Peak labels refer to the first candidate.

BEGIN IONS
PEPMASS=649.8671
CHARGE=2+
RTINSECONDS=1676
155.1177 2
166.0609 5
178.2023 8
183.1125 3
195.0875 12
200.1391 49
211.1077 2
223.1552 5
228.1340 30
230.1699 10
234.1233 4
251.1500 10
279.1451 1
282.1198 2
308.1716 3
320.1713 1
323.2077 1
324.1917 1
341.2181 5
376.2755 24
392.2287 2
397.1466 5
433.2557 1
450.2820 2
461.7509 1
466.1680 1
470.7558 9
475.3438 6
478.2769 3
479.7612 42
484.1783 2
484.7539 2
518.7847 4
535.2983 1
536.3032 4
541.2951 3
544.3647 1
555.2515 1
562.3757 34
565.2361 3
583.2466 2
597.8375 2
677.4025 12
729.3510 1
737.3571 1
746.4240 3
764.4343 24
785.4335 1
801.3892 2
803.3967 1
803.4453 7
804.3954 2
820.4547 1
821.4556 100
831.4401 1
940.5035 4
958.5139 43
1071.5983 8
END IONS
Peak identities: 376.2755 y(1), 475.3438 y(2), 562.3757 y(3), 677.4025 y(4), 764.4343 y(5), 821.4556 y(6), 958.5139 y(7), 479.7612 y(7) 2+, 1071.5983 y(8), 536.3032 y(8) 2+, 228.1340 b(2), 341.2181 b(3), 478.2769 b(4), 535.2983 b(5), 737.3571 b(7), 544.3647 y(3)-H2O, 746.4240 y(5)-H2O, 803.4453 y(6)-H2O, 940.5035 y(7)-H2O, 470.7558 y(7)-H2O 2+, 211.1077 b(2)-NH3, 323.2077 b(3)-H2O, 324.1917 b(3)-NH3, 200.1391 a(2), 450.2820 a(4), 195.0875 internal HG, 223.1552 internal IH-CO, 251.1500 internal IH, 282.1198 internal HGS, 308.1716 internal IHG, 397.1466 internal HGSD, 230.1699 intact tag
Match: NIIHGSDSVK[+229.1629] - 99%
Mods: a TMT 6/10/11-plex tag on K10
Molecular formula: C53[13C]4H96N15[15N]O18
Calculated mass: 1297.7193 Da
Precursor error: +0.3 ppm
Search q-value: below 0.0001
Stretches of unproven order: N1-I2

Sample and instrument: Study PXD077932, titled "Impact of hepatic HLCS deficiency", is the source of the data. Taxonomy: Mus musculus. Experimental condition: run type: fraction series; material: liver; genotype: Hlcs floxed; time: 24 h fasted; tmt mix: eGFP-injected control and iCre-injected Hlcs liver knockout; fraction: 23. Proteolysis: trypsin. Setup: Orbitrap Fusion Lumos, HCD.